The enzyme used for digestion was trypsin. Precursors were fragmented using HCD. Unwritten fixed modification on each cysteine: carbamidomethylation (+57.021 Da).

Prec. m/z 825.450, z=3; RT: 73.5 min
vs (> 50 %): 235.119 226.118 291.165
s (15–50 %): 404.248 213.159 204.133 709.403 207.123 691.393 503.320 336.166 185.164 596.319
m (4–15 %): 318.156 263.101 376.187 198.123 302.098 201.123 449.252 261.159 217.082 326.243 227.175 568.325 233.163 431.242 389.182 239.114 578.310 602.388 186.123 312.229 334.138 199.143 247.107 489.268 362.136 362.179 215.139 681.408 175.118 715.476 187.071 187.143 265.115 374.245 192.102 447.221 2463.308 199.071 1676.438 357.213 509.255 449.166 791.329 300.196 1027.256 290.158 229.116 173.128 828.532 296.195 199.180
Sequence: PHTLFLPQYTDADFILVVLSGK (weak, 50%) or PHTIFLPQYTDADFILVVLSGK (weak, 50%)
The sequence fits with Ile and with Leu.
Fragment matches, taking the likeliest candidate:
173.13  LS-CO internal
185.16  LV-CO internal
186.12  y(2)-H2O
187.07  DA internal
187.14  TL-CO internal
198.12  PQ-CO internal
199.07  TD-H2O internal
199.14  VV internal
199.18  IL-CO internal
201.12  LS internal
204.13  y(2)
207.12  a(2)
213.16  LV internal
215.14  TL internal
217.08  TD internal
226.12  PQ internal
227.18  IL internal
233.16  LF-CO internal
235.12  b(2)
239.11  HT internal
261.16  LF internal
263.10  DF internal
291.17  y(3)
302.10  DAD internal
312.23  LVV internal
318.16  b(3)-H2O
326.24  ILV internal
334.14  ADF internal
336.17  b(3)
357.21  VLSG internal
374.25  LFL internal
376.19  DFI internal
389.18  PQY internal
404.25  y(4)
431.24  b(4)-H2O
447.22  ADFI internal
449.17  DADF internal
449.25  b(4)
489.27  DFIL internal
503.32  y(5)
568.33  a(5)
578.31  b(5)-H2O
596.32  b(5)
602.39  y(6)
681.41  a(6)
691.39  b(6)-H2O
709.40  b(6)
715.48  y(7)